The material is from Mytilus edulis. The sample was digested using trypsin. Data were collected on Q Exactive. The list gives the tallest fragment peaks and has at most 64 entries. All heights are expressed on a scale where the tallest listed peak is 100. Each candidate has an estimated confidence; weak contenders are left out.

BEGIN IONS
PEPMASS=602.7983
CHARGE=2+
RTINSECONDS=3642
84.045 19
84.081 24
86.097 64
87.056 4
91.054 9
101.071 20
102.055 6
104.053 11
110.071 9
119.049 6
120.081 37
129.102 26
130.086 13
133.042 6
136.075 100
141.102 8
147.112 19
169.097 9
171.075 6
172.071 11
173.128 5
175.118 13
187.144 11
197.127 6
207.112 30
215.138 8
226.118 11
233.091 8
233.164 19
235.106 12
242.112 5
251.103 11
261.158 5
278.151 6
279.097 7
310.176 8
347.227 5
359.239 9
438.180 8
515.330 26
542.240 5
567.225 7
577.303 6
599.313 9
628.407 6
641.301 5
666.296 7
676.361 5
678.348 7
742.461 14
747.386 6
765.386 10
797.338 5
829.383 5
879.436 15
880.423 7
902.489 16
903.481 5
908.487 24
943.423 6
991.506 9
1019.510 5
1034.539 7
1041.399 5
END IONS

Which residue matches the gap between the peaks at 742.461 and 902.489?
Gap 160.028: cysteine (C) with carbamidomethylation, residue mass 160.031.

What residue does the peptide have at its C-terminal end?
Arginine, symbol R.

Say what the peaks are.
86.097 L/I immonium; 515.330 y5; 902.489 y8; 742.461 y7; 175.118 y1; 172.071 b2; 104.053 M immonium; 359.239 y3; 628.407 y6; 133.042 C(cam) immonium; 87.056 N immonium

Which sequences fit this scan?
GNMC[+57.0215]NIGVIAR
Conf.: 99%
Could also be: none close
Looks chimeric with: YDEMVEC[+57.0215]MK, charge 2, m/z 602.74; its peaks: 147.112 y1; 278.151 y2; 279.097 b2; 438.180 y3; 567.225 y4; 666.296 y5; 797.338 y6; 1041.399 y8